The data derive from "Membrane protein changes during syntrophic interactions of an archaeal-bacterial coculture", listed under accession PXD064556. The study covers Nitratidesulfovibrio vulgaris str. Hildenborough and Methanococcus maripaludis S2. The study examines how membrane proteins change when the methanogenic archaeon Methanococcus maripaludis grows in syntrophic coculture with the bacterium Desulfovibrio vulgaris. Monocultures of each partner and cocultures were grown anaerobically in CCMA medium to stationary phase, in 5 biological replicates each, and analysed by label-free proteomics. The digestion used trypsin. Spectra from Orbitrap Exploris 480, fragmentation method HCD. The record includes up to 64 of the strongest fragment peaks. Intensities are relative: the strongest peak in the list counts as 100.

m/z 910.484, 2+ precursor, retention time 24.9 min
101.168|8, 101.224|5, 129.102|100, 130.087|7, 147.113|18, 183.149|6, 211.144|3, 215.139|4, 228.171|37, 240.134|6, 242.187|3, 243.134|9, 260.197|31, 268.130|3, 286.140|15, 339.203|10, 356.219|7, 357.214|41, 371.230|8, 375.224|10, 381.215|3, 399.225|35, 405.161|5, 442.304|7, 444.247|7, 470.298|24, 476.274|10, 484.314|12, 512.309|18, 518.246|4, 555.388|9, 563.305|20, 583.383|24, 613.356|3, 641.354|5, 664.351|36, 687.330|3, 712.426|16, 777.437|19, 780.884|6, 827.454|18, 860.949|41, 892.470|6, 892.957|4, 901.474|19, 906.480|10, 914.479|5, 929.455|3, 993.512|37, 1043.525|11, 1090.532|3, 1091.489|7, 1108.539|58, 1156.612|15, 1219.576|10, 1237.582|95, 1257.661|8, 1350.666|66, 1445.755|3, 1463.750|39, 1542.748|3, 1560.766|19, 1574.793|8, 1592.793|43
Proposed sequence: VKELLEDSEITSTDIK
Assignment confidence: high
Elemental formula: C78H134N18O31; Monoisotopic mass: 1818.9462 Da; Intensity explained: 87%; Bond coverage: 15 of 15; Residues whose order the peaks leave open: none
Annotation:
101.168|8 ?, 101.224|5 ?, 129.102|100 y1-H2O, 130.087|7 y1-NH3, 147.113|18 y1, 183.149|6 ?, 211.144|3 b2-NH3, 215.139|4 int. IT, 228.171|37 b2, 240.134|6 ?, 242.187|3 y2-H2O, 243.134|9 int. EL, 260.197|31 y2, 268.130|3 ?, 286.140|15 ?, 339.203|10 b3-H2O, 356.219|7 int. ELL, 357.214|41 b3, 371.230|8 int. KEL, 375.224|10 y3, 381.215|3 ?, 399.225|35 ?, 405.161|5 int. TSTD, 442.304|7 a4, 444.247|7 ?, 470.298|24 b4, 476.274|10 y4, 484.314|12 int. KELL, 512.309|18 ?, 518.246|4 ?, 555.388|9 a5, 563.305|20 y5, 583.383|24 b5, 613.356|3 ?, 641.354|5 ?, 664.351|36 y6, 687.330|3 ?, 712.426|16 b6, 777.437|19 y7, 780.884|6 b14^2+, 827.454|18 b7, 860.949|41 y15^2+, 892.470|6 ?, 892.957|4 ?, 901.474|19 precursor-H2O^2+, 906.480|10 y8, 914.479|5 b8, 929.455|3 ?, 993.512|37 y9, 1043.525|11 b9, 1090.532|3 y10-H2O, 1091.489|7 ?, 1108.539|58 y10, 1156.612|15 b10, 1219.576|10 y11-H2O, 1237.582|95 y11, 1257.661|8 b11, 1350.666|66 y12, 1445.755|3 ?, 1463.750|39 y13, 1542.748|3 b14-H2O, 1560.766|19 b14, 1574.793|8 y14-H2O, 1592.793|43 y14